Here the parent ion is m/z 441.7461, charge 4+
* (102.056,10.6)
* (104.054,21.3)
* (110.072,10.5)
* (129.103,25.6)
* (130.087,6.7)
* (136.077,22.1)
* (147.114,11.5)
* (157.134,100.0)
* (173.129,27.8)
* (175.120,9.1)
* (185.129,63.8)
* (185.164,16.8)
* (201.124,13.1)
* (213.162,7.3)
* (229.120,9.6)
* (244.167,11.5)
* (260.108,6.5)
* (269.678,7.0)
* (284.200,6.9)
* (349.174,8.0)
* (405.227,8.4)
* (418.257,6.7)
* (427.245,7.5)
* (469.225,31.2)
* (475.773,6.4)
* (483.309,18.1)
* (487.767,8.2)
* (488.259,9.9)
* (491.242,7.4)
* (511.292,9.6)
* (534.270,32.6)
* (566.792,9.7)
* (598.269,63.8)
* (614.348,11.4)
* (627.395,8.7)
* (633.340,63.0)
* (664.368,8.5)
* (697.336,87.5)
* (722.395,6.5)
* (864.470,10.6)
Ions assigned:
ion	m/z
y1	147.114
y4^2	244.167
y7^2	418.257
y8^2	475.773
y9^2	511.292
b5	483.309
b6	614.348
y1-18	129.103
y1-17	130.087
E immonium	102.056
M immonium	104.054
Y immonium	136.077
Candidates, best first: {"GRVLGMEADGKYQVIK": "90%"}
Formula: C77H130N22O23S; Theoretical neutral mass: 1762.9400 Da; Precursor mass error: +8.7 ppm; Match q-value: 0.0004; Protein match: Elongation factor G (DEACI_2069, A0A8S0VWZ4); Observed mass: 1762.955 Da; Stretches of unproven order: G1-G5, G10-Y12, Q13-I15

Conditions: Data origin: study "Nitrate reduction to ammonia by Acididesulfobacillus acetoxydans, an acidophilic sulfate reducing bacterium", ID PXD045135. Material from Acididesulfobacillus acetoxydans was analysed. The sample: strain: DSM 29876; material: cells; medium: anoxic basal medium with glycerol and yeast extract; time: mid-exponential phase; treatment: sulfate as electron acceptor (20 mM sulfate). Protein digestion was performed with trypsin. The spectra come from Orbitrap Exploris 480, and fragmentation was by HCD.